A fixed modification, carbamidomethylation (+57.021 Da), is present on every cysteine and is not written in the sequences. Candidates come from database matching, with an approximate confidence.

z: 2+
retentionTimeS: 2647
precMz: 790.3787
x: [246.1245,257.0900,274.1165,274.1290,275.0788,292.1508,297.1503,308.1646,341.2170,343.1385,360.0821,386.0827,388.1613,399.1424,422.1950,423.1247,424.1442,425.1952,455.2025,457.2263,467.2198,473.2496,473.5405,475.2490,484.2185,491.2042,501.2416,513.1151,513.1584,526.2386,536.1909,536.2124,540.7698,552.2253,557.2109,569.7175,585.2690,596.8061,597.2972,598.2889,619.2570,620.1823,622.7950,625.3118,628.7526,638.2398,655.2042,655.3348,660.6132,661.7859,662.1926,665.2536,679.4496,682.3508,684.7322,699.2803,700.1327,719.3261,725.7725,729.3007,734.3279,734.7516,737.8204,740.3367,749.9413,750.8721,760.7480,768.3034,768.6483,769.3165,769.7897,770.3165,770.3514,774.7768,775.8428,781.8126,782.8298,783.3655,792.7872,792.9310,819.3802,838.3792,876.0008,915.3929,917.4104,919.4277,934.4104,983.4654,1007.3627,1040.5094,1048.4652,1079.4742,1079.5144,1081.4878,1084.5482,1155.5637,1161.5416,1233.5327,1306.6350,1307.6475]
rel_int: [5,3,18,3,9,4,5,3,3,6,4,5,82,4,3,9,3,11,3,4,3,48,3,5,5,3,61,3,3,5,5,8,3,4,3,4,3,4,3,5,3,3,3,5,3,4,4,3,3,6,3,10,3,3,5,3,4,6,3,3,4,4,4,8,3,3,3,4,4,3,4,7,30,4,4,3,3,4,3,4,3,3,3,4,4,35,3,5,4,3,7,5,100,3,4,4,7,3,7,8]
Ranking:
1. LCNIPLEDVTN[Deamidated]YK - 0.60
Peak labels: 1079.5144 [y9] | 388.1613 [b3] | 501.2416 [b4] | 473.2496 [a4] | 274.1165 [b2] | 425.1952 [y3] | 740.3367 [y6] | 1307.6475 [y11 M+1] | 1306.6350 [y11] | 625.3118 [y5] | 246.1245 [a2] | 526.2386 [y4] | 598.2889 [b5] | 484.2185 [b4-NH3] | 1155.5637 [b10] | 457.2263 [internal LEDV] | 596.8061 [y10++]

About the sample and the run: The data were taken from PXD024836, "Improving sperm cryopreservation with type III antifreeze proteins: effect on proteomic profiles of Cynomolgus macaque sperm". Conditions of this sample: organism: Macaca fascicularis; material: sperm. The protease here was trypsin. Mass spectrometer used: timsTOF Pro.